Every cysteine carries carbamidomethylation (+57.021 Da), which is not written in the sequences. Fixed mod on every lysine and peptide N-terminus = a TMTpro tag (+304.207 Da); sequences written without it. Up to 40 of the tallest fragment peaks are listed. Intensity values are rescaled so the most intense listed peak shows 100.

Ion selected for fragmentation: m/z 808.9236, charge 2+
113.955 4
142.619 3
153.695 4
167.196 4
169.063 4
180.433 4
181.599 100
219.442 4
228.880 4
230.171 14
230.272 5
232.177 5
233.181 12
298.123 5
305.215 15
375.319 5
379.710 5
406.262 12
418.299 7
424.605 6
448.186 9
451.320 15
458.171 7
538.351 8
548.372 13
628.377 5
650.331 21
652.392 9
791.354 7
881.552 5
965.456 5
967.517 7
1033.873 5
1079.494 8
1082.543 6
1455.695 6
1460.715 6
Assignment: TEDWENSK (prob. 0.99)
Elemental formula: C58[13C]14H111N13[15N]4O24; Monoisotopic mass: 1615.8339 Da; Intensity explained: 29%; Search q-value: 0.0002; Source protein: Small ribosomal subunit protein mS35 (Mrps35, Q8BJZ4); Neutral mass: 1615.833 Da
Peak annotations: [(451.320, "y1"), (538.351, "y2"), (652.392, "y3"), (967.517, "y5"), (1082.543, "y6"), (406.262, "b1"), (650.331, "b3"), (965.456, "b5"), (1079.494, "b6"), (305.215, "intact tag")]

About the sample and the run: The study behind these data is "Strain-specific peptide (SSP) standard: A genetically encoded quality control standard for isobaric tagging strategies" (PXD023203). Material from Mus musculus was analysed. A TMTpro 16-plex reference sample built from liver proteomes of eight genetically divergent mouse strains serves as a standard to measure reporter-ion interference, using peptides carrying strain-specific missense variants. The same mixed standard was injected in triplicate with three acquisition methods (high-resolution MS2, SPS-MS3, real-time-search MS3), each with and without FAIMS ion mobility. The sample: material: liver; mixed channels: liver from 8 mouse strains (129S1/SvImJ, A/J, C57BL/6J, CAST/EiJ, NOD/ShiLtJ, NZO/HlLtJ, PWK/PhJ, WSB/EiJ). The peptides come from proteins digested with trypsin. The fragmentation method was HCD, and the measurements were made on Orbitrap Eclipse.